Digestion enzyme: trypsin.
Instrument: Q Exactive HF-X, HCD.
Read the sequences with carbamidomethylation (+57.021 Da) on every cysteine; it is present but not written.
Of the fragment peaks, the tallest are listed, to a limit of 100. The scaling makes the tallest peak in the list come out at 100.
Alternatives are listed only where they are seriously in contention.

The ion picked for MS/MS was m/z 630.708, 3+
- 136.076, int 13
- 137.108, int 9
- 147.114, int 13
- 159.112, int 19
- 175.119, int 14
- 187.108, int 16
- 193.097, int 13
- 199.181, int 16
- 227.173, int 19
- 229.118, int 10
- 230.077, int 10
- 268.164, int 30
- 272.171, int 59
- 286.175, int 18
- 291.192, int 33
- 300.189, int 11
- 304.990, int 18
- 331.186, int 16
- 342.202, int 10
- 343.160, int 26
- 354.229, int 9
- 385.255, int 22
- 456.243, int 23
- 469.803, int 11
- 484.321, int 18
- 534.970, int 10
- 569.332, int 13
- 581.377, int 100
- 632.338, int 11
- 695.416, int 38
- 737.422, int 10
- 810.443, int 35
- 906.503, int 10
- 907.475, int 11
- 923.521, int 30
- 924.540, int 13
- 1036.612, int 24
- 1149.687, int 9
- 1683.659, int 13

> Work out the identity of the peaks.
581.377 is y5 | 272.171 is y2 | 695.416 is y6 | 810.443 is y7 | 291.192 is y5^2 | 923.521 is y8 | 268.164 is b3-H2O | 343.160 is int. LND | 1036.612 is y9 | 456.243 is int. LLND | 385.255 is y3 | 227.173 is int. LL | 159.112 is a2 | 484.321 is y4 | 286.175 is b3 | 187.108 is b2 | 199.181 is int. LL-CO | 175.119 is y1 | 300.189 is int. SVL | 230.077 is int. ND | 906.503 is y8-NH3 | 737.422 is y13-H2O^2 | 229.118 is int. DI | 342.202 is int. DIL | 1149.687 is y10

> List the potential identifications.
VSVLLNDILLDNPVIPR (0.99)